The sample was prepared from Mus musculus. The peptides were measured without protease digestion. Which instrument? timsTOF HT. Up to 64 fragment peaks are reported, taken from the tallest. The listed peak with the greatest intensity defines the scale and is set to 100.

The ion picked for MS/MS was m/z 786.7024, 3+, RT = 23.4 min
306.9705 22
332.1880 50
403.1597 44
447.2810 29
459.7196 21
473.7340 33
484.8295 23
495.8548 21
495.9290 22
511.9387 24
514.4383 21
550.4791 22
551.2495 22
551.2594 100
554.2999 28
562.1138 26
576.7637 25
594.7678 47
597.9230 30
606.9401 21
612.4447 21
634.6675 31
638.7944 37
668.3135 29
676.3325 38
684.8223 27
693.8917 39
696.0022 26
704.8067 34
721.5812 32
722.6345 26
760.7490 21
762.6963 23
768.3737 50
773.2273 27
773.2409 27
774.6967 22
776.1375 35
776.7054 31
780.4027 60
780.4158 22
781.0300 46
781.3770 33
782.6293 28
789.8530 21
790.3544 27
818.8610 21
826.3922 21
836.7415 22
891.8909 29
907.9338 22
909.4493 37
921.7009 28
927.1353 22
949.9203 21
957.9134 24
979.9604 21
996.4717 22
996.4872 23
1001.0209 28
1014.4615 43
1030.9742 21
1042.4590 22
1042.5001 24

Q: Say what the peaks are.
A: {"332.1880": "y3", "780.4027": "y7", "909.4493": "y8", "996.4872": "y9", "1042.5001": "y20^2", "403.1597": "b4", "826.3922": "b8", "551.2594": "b10^2", "594.7678": "b11^2", "789.8530": "b15^2", "891.8909": "b17^2", "1042.4590": "b20^2", "576.7637": "y11-18^2", "684.8223": "y13-17^2", "781.0300": "precursor-17^3", "790.3544": "b15^2 isotope"}

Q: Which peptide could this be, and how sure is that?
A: (pyro)-QYGATKGHFQSSSSEGFMLGQK
Match probability: 99%
Also possible: none

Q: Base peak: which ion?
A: The ion observed at m/z 551.2594 is b10^2. It represents the first 10 residues (QYGATKGHFQ), charge 2+.

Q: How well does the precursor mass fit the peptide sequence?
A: Taking 786.6988 as the calculated m/z, the error equals +4.5 ppm.

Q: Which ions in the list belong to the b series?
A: b4, b8, b10, b11, b15, b17 and b20.